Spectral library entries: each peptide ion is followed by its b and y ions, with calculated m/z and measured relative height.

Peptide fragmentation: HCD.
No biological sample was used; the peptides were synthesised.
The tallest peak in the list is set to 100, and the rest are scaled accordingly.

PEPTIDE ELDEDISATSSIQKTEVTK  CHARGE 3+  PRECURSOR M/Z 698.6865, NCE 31
147.113 11 y1+
243.134 7 b2+
248.160 15 y2+
347.229 7 y3+
358.161 5 b3+
517.298 2 y9++
560.814 9 y10++
577.319 8 y5+
602.230 2 b5+
611.338 25 y11++
646.856 28 y12++
690.372 100 y13++
705.414 12 y6+
746.914 31 y14++
804.428 37 y15++
833.473 12 y7+
868.949 16 y16++
926.463 42 y17++
946.557 7 y8+
983.005 2 y18++
1033.589 11 y9+
1120.621 12 y10+
1221.668 10 y11+
1292.706 3 y12+
1379.738 8 y13+

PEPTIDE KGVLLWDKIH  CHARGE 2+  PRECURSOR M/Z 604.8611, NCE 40
156.077 100 y1+
186.124 6 b2+
269.161 13 y2+
285.192 11 b3+
397.256 7 y3+
398.276 13 b4+
511.360 9 b5+
512.283 5 y4+
697.440 3 b6+
698.362 6 y5+
811.446 4 y6+
812.466 6 b7+
924.530 3 y7+
940.561 2 b8+
1053.646 2 b9+
1080.620 1 y9+

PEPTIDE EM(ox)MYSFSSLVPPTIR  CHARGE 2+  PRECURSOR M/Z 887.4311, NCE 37
175.119 12 y1+
277.085 7 b2+
288.203 2 y2+
408.126 9 b3+
486.303 6 y4+
583.356 100 y5+
682.425 13 y6+
795.509 9 y7+
882.541 15 y8+
969.573 22 y9+
1116.641 18 y10+
1203.673 21 y11+
1366.737 10 y12+
1497.777 3 y13+

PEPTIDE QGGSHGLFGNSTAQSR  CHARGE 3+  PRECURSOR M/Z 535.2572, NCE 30
175.119 7 y1+
186.087 1 b2+
231.127 1 y4++
262.151 15 y2+
262.614 6 b6++
281.651 4 y5++
319.156 4 b7++
325.167 2 y6++
390.210 36 y3+
421.201 4 b9++
461.247 100 y4+
478.223 5 b10++
484.233 1 y9++
524.221 8 b6+
562.294 59 y5+
637.305 7 b7+
637.815 2 y12++
649.326 49 y6+
738.353 13 y15++
763.369 17 y7+
784.374 5 b8+
820.391 43 y8+
841.395 10 b9+
955.438 1 b10+
967.459 22 y9+
1137.565 5 y11+

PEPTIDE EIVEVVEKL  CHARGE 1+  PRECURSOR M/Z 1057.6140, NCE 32
243.134 28 b2+
260.197 26 y2+
342.202 33 b3+
389.239 12 y3+
471.245 100 b4+
488.308 22 y4+
570.313 74 b5+
587.376 14 y5+
669.382 20 b6+
716.419 8 y6+
798.424 7 b7+
815.487 5 y7+
926.519 2 b8+

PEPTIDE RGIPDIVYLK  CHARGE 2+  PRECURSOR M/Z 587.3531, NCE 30
147.113 44 y1+
260.197 38 y2+
326.692 5 b6++
327.214 2 b3+
376.227 19 b7++
423.260 30 y3+
424.267 5 b4+
457.758 9 b8++
522.329 4 y4+
539.294 37 b5+
635.413 17 y5+
652.378 40 b6+
751.446 100 b7+
847.492 4 y7+
914.509 86 b8+
1017.598 1 y9+
1027.594 45 b9+

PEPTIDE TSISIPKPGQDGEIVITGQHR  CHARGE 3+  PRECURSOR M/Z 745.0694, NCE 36
175.119 33 y1+
189.087 40 b2+
299.656 6 y5++
302.171 9 b3+
312.178 7 y2+
356.198 6 y6++
389.203 20 b4+
440.236 8 y3+
497.258 42 y4+
598.306 96 y5+
711.390 100 y6+
753.887 56 y14++
810.458 74 y7+
817.934 15 y15++
866.460 35 y16++
923.542 33 y8+
1052.585 7 y9+
1109.606 30 y10+
1124.595 5 b11+
1224.633 15 y11+
1310.659 16 b13+
1409.713 9 y13+
1506.766 35 y14+